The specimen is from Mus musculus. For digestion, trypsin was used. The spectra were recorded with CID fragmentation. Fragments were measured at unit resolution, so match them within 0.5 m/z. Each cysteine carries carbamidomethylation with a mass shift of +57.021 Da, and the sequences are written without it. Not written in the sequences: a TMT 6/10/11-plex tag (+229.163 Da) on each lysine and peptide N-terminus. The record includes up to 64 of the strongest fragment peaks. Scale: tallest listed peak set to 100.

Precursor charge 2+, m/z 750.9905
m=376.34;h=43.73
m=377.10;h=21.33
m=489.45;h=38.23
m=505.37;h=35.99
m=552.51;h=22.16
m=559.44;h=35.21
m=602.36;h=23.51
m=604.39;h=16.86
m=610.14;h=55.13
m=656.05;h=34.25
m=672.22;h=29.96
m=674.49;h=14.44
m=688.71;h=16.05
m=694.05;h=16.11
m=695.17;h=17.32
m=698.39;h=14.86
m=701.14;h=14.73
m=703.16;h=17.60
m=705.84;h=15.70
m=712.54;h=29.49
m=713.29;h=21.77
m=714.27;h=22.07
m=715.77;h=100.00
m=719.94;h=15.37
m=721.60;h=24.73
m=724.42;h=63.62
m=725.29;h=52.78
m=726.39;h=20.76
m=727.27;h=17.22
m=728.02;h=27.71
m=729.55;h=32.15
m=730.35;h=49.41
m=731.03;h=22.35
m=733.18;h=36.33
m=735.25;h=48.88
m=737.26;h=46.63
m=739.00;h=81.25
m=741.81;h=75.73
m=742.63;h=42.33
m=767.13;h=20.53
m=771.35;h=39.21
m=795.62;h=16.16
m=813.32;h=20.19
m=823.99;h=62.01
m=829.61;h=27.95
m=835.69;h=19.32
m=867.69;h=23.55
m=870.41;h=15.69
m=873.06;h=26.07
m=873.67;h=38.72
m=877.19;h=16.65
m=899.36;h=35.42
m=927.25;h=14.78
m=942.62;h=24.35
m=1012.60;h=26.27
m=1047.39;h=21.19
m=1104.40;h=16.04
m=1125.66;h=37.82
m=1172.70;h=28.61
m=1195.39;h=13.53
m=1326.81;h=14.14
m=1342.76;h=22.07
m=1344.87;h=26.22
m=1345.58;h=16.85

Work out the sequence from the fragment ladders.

Converting the precursor at m/z 750.9905 (2+) to neutral mass gives 1499.966 Da.

y series, C-terminal residue first, counted from water plus a proton (19.018):
y1 376.34: +357.32 = K(+229.16)
y2 489.45: +113.11 = L/I
y3 602.36: +112.91 = L/I
y4 730.35: +127.99 = Q
y5 829.61: +99.26 = V
y6 942.62: +113.01 = L/I
y8 1172.70: +230.08 = a gap that fits D + D, or E + T, or M + V (order open)
From the last y ion to the intact peptide (MH+): 328.27 = V with the terminal +229.16

b series, N-terminal residue first, counted from a proton (1.007):
b? 559.44: +558.43 = a stretch that the mass alone does not identify
b? 672.22: +112.78 = L/I
b? 771.35: +99.13 = V
b? 899.36: +128.01 = Q
b? 1012.60: +113.24 = L/I
b? 1125.66: +113.06 = L/I
From the last b ion to the whole peptide (MH+, less water): 357.30 = K(+229.16)

These steps get as far as V<gap 230.08>LVQLLK, leaving the gaps open. Each L may be isoleucine.

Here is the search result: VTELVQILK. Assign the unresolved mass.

The gap of 230.08 is TE, calculated 230.090.
Its calculated mass is 1499.969 Da, and the precursor gives 1499.966.

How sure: 99%
Interpreted peaks: 376.34 (y1), 489.45 (y2), 602.36 (y3), 730.35 (y4), 829.61 (y5), 942.62 (y6), 1172.70 (y8), 559.44 (b3), 672.22 (b4), 771.35 (b5), 899.36 (b6), 1012.60 (b7), 1125.66 (b8), 741.81 (p-H2O++)